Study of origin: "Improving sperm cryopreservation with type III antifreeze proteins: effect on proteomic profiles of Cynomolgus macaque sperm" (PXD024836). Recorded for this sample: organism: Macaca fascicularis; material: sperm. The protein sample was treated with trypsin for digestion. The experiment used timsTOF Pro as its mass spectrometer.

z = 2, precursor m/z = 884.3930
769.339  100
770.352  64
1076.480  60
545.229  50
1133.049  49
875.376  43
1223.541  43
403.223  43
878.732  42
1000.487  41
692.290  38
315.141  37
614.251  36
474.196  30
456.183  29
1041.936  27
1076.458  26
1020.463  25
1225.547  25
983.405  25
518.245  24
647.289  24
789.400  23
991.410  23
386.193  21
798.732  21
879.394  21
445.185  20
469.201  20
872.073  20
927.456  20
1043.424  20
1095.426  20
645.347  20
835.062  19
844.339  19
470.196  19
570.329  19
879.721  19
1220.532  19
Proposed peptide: TEWGAFGDDGSLEDIR (prob. 0.85)
Formula: C76H110N20O29 | Calculated mass: 1766.7748 Da | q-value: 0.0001
What each peak is: y3 403.223, y5 645.347, y7 789.400, y10 1076.480, y11 1223.541, y14++ 769.339, b4 474.196, b5 545.229, b6 692.290, y3-NH3 386.193, b4-H2O 456.183, prec-H2O++ 875.376, int WGA 315.141, int SLED 445.185